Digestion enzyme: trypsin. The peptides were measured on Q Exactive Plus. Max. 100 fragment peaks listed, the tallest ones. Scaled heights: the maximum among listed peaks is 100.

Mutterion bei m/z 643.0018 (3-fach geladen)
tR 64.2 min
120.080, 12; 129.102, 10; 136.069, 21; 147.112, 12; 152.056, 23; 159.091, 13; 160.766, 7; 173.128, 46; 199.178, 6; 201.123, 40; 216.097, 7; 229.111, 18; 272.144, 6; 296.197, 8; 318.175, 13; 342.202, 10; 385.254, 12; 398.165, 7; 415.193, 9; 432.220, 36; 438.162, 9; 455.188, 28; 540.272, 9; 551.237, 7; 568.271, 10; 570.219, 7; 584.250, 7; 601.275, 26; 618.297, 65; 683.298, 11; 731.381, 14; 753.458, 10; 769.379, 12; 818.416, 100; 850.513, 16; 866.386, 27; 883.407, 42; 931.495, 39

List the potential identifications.
1. VTIDPENNLISIWNNGK, probability 0.99

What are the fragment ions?
  129.102 y1-H2O
  147.112 y1
  159.091 immonium W
  173.128 a2
  201.123 b2
  296.197 b3-H2O
  318.175 y3
  415.193 y4-NH3
  432.220 y4
  455.188 internal PENN
  568.271 internal PENNL
  601.275 y5-NH3
  618.297 y5
  731.381 y6
  769.379 b7
  818.416 y7
  866.386 b8-NH3
  883.407 b8
  931.495 y8